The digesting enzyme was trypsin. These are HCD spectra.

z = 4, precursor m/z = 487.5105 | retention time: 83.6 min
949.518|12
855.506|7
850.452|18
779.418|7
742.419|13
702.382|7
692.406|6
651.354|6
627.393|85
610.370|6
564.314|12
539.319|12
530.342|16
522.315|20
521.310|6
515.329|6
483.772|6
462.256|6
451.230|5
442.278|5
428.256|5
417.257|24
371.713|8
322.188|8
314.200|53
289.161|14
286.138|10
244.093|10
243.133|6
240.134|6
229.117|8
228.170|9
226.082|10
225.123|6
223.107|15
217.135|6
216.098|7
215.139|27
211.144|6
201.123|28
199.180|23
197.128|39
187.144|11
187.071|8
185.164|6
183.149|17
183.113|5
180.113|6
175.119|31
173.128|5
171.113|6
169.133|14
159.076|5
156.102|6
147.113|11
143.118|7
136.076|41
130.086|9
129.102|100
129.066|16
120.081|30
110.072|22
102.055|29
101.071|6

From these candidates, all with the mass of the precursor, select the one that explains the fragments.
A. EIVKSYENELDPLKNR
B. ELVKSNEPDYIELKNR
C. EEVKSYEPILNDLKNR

EIVKSYENELDPLKNR, option A. Per candidate, the matched b and y ions number 11 for A, 5 for B and 4 for C.

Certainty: almost certain
What each peak is:
102.055,a1
136.076,Y immonium
175.119,y1
183.149,int PL-CO
201.123,int LD-CO
211.144,int PL
215.139,a2
216.098,int EN-CO
225.123,b2-H2O
226.082,int EN-H2O
228.170,int VK
229.117,int LD
243.133,b2
244.093,int EN
289.161,y2
314.200,y5++
371.713,y6++
417.257,y3
428.256,y7++
483.772,y8-H2O++
530.342,y4
539.319,b5-H2O
610.370,y5-NH3
627.393,y5
702.382,b6-H2O
742.419,y6
855.506,y7